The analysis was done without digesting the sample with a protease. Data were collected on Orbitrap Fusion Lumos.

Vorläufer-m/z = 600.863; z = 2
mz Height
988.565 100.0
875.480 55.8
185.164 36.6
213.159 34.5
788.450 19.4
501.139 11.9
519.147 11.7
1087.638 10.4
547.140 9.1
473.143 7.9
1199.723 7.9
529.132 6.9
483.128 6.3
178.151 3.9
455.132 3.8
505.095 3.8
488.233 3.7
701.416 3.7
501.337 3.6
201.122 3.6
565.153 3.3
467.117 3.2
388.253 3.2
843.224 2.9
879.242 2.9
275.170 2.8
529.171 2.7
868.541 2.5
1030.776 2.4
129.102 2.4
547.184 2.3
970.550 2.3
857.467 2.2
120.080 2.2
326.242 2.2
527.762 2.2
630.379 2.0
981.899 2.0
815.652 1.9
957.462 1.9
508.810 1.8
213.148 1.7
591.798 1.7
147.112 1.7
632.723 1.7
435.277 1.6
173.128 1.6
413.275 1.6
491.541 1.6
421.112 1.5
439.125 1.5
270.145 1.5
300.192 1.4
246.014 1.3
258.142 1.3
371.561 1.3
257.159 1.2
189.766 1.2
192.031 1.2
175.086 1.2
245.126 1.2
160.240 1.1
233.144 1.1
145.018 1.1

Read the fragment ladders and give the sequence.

Neutral precursor mass: 1199.711 Da, from m/z 600.863 at charge 2+.

Starting from water plus a proton (19.018), the y series reads from the C-terminus:
y1 147.112: +128.094 = K
y2 275.170: +128.058 = Q
y3 388.253: +113.083 = L/I
y4 501.337: +113.084 = L/I
y5 630.379: +129.042 = E
y6 701.416: +71.037 = A
y7 788.450: +87.034 = S
y8 875.480: +87.030 = S
y9 988.565: +113.085 = L/I
y10 1087.638: +99.073 = V
Step from the last y ion to MH+: 113.08 = L/I

b ladder (N-terminus first), start = proton (1.007):
b2 213.159: +212.152 = possibly L/I + V
b3 326.242: +113.083 = L/I
b4 413.275: +87.033 = S

The peptide in the match is IVISSAELLQK, at 1199.713 Da by calculation. The steps do not tell L from I, so the letters chosen there are not shown by the ladders.

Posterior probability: 99%
Annotated peaks: 988.57 (y9) | 875.48 (y8) | 185.16 (a2) | 213.16 (b2) | 788.45 (y7) | 1087.64 (y10) | 701.42 (y6) | 501.34 (y4) | 201.12 (IS internal) | 388.25 (y3) | 275.17 (y2) | 129.10 (y1-H2O) | 970.55 (y9-H2O) | 857.47 (y8-H2O) | 326.24 (b3) | 630.38 (y5) | 147.11 (y1) | 173.13 (IS-CO internal) | 413.28 (b4) | 300.19 (VIS internal) | 258.14 (y2-NH3) | 257.16 (y2-H2O)